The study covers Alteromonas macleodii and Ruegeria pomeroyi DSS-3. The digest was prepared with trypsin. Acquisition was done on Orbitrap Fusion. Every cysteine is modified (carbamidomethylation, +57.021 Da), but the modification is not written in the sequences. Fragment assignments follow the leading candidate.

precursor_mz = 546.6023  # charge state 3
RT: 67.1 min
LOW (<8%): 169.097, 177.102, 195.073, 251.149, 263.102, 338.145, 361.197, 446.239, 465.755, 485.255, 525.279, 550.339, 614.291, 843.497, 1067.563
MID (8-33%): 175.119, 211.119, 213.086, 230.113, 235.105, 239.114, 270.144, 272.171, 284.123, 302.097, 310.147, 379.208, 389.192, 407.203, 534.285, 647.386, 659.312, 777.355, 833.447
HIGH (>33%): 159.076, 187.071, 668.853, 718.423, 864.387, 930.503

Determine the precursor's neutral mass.
Evaluating 3 × (m/z − 1.00728) gives 1636.785 Da.

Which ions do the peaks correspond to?
a2 159.076; PA internal 169.097; y1 175.119; b2 187.071; TH-28 internal 211.119; DP internal 213.086; TH internal 239.114; PAT internal 270.144; ADP internal 284.123; b3 302.097; PATH internal 407.203; y12^3 446.239; y8^2 465.755; y9-18^2 525.279; y9^2 534.285; y4 550.339; y5 647.386; y12^2 668.853; y6 718.423; y7 833.447; y8 930.503; y9 1067.563

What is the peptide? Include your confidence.
DADPATHPDAPYVIR [confident]